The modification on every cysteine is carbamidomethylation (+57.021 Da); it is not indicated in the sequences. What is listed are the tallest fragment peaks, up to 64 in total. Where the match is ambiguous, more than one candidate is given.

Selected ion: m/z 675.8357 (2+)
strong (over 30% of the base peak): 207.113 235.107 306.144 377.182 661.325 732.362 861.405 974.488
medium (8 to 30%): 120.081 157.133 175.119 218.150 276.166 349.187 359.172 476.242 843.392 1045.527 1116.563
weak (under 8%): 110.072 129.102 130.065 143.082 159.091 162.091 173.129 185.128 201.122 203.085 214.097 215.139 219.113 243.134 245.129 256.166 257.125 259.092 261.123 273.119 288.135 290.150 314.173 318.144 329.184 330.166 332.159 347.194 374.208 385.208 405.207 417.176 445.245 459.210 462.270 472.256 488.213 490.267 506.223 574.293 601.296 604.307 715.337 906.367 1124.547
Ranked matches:
  SFAAIEAGQAETR (99%)
Modified residues: none
Molecular formula: C57H91N17O21
Calculated mass: 1349.6575 Da
Error: -0.5 ppm
Bonds covered: 11 of 12
Source protein: Conserved hypothetical cytosolic protein (CCNA_01139, A0A0H3C6K4)
Position in protein: 76-88
Species: Caulobacter vibrioides
Observed mass: 1349.657 Da
Stretches of unproven order: S1-F2
Annotation: 175.119 (y1) | 276.166 (y2) | 405.207 (y3) | 476.242 (y4) | 604.307 (y5) | 661.325 (y6) | 732.362 (y7) | 861.405 (y8) | 974.488 (y9) | 1045.527 (y10) | 1116.563 (y11) | 235.107 (b2) | 306.144 (b3) | 377.182 (b4) | 490.267 (b5) | 715.337 (y7-NH3) | 843.392 (y8-H2O) | 288.135 (b3-H2O) | 359.172 (b4-H2O) | 472.256 (b5-H2O) | 601.296 (b6-H2O) | 207.113 (a2) | 349.187 (a4) | 462.270 (a5) | 143.082 (int AA) | 157.133 (int AI-CO) | 185.128 (int AI) | 215.139 (int IE-CO) | 219.113 (int FA) | 243.134 (int IE) | 256.166 (int AAI) | 257.125 (int AGQ) | 290.150 (int FAA) | 314.173 (int AIE) | 385.208 (int AAIE) | 120.081 (imm. F)

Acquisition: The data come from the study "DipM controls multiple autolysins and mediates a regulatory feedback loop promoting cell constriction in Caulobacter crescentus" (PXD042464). Derived from Caulobacter vibrioides. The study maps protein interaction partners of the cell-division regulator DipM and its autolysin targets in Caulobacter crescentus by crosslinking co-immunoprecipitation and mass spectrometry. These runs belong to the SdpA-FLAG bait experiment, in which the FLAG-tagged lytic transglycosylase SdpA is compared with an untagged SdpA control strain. Recorded for this sample: strain: NA1000 derivative; material: cells; extract: anti-FLAG co-immunoprecipitation after formaldehyde crosslinking. Digestion was done with trypsin. The spectra come from Q Exactive Plus, and fragmentation was by HCD.